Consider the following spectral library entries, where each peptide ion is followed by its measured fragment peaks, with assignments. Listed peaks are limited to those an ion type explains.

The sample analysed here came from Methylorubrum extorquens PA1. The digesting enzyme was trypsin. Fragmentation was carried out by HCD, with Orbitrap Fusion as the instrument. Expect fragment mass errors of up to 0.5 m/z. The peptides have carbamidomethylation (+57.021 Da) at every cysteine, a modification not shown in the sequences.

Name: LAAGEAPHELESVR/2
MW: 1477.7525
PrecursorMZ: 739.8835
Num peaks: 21
157.07 215 a_2 or y_1-H2O
175.19 84 y_1
185.14 287 b_2
361.17 121 y_3
424.24 96 b_5-H2O
442.34 137 b_5
483.85 426 y_8^2
485.28 156 a_6
490.50 104 y_4
513.36 129 b_6
519.63 111 y_9^2
612.24 380 y_11^2
647.95 605 y_12^2
683.46 160 y_13^2
730.85 432 precursor-H2O^2
732.47 162 y_6
966.62 999 y_8
967.74 235 y_8+i
1037.78 201 y_9
1223.77 86 y_11
1294.87 128 y_12
Probability correct: 99%

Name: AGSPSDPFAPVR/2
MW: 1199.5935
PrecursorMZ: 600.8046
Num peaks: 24
129.11 155 b_2
175.17 84 y_1
199.17 86 b_3-NH3
295.30 41 b_4-H2O
343.79 102 y_6^2
371.25 342 y_3
382.41 40 b_5-H2O
401.31 95 y_7^2
442.38 114 y_4
493.32 999 y_9^2
497.43 66 b_6-H2O
515.32 162 b_6
527.89 536 y_10-H2O^2
537.03 228 y_10^2
565.50 95 y_11^2
589.50 43 y_5
592.10 173 precursor-H2O^2
686.51 984 y_6
687.50 137 y_6+i
801.64 213 y_7
830.45 41 b_9
888.58 175 y_8
889.49 66 y_8+i
985.62 112 y_9
Probability correct: 99%

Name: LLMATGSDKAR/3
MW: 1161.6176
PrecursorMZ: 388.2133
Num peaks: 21
175.05 721 y_1
199.16 999 a_2
227.21 189 b_2
256.89 103 b_5-H2O^2
289.11 76 y_5^2
317.34 266 y_6^2
367.81 548 y_7^2
374.34 318 y_3
403.42 488 y_8^2
469.05 339 y_9^2
489.43 234 y_4
576.41 144 y_5
577.44 63 y_5+i
633.48 604 y_6
634.51 222 y_6+i
734.58 664 y_7
735.55 305 y_7+i
787.47 78 y_8-H2O
788.54 83 y_8-NH3
805.56 304 y_8
806.55 195 y_8+i
Probability correct: 99%